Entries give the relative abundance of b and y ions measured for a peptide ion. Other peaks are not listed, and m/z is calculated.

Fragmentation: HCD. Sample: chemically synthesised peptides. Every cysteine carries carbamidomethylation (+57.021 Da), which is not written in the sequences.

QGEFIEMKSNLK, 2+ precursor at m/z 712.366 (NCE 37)
147.113 85 y1
186.087 42 b2
260.197 37 y2
315.130 84 b3
374.240 32 y3
461.272 100 y4
462.198 11 b4
575.282 12 b5
589.367 49 y5
639.313 8 b11^2+
648.337 8 y11^2+
720.407 52 y6
849.450 82 y7
962.534 36 y8
1109.602 18 y9

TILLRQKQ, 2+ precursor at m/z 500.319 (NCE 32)
147.076 16 y1
215.139 28 b2
275.171 2 y2
328.223 6 b3
336.711 2 y5^2+
393.253 21 y6^2+
449.795 6 y7^2+
559.331 11 y4
597.408 6 b5
672.415 32 y5
725.467 4 b6
785.499 100 y6
853.562 19 b7

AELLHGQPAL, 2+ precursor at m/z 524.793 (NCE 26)
132.102 20 y1
201.087 10 b2
203.139 3 y2
300.192 45 y3
314.171 4 b3
375.201 15 b7^2+
423.727 40 b8^2+
459.246 31 b9^2+
564.314 5 b5
621.336 4 b6
622.331 3 y6
735.415 4 y7
749.394 100 b7
846.447 3 b8
848.499 9 y8
917.484 30 b9

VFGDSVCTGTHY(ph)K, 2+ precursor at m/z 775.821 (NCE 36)
147.113 30 y1
247.144 60 b2
304.166 9 b3
390.142 92 y2
419.193 6 b4
473.678 19 y7^2+
506.225 7 b5
523.212 8 y8^2+
527.201 93 y3
566.728 8 y9^2+
628.249 33 y4
652.753 24 y11^2+
685.271 68 y5
726.287 25 y12^2+
786.318 68 y6
946.349 100 y7
1045.417 39 y8
1132.449 51 y9
1247.476 11 y10
1304.498 74 y11

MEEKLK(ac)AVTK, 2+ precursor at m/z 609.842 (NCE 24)
147.113 86 y1
248.160 44 y2
261.090 36 b2
347.229 14 y3
390.133 26 b3
415.279 7 y7^2+
418.266 19 y4
479.800 100 y8^2+
518.228 13 b4
536.789 16 b9^2+
588.372 32 y5
631.312 9 b5
701.456 57 y6
801.417 17 b6
829.551 27 y7
872.455 15 b7
958.593 44 y8
971.523 35 b8
1087.636 15 y9

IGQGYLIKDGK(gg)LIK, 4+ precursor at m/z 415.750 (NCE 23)
147.113 28 y1
171.113 15 b2
260.197 10 y2
299.171 8 b3
308.213 5 y4^2+
336.724 2 y5^2+
356.193 10 b4
373.281 6 y3
381.248 5 y9^3+
429.907 3 b11^3+
435.603 2 y10^3+
454.610 2 y11^3+
458.285 29 y7^2+
467.601 2 b12^3+
494.777 6 b9^2+
497.296 18 y12^3+
505.296 17 b13^3+
514.827 58 y8^2+
516.303 33 y13^3+
519.256 19 b5
571.369 47 y9^2+
615.419 1 y4
632.340 6 b6
644.356 8 b11^2+
652.900 27 y10^2+
681.411 100 y11^2+
700.898 2 b12^2+
745.424 16 b7
787.467 11 y6
915.562 4 y7

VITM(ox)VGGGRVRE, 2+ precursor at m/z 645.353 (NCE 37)
213.160 100 b2
314.207 38 b3
365.701 15 y7^2+
403.230 15 y3
415.236 23 y8^2+
444.242 31 b9^2+
539.277 23 y10^2+
730.395 31 y7
829.464 15 y8

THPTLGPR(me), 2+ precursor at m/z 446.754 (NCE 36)
189.135 36 y1
239.114 60 b2
286.187 5 y2
343.209 5 y3
437.214 2 b4
456.293 6 y4
557.341 12 y5
654.393 100 y6

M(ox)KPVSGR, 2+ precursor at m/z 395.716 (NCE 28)
175.119 17 y1
319.172 100 y3
373.190 3 b3
418.241 87 y4
616.312 3 b6

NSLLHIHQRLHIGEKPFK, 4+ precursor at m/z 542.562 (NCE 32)
147.113 67 y1
202.082 29 b2
294.181 10 y2
315.166 19 b3
391.234 38 y3
409.742 10 y7^2+
478.272 10 y8^2+
488.285 10 b12^3+
497.284 10 y12^3+
534.814 19 y9^2+
534.979 24 y13^3+
550.310 10 b9^2+
580.665 100 y14^3+
618.360 95 y15^3+
656.055 81 y16^3+
675.381 14 b11^2+
676.893 19 y11^2+
685.065 81 y17^3+
705.393 38 y6
745.423 57 y12^2+
801.965 38 y13^2+
818.477 10 y7
870.494 14 y14^2+
927.036 5 y15^2+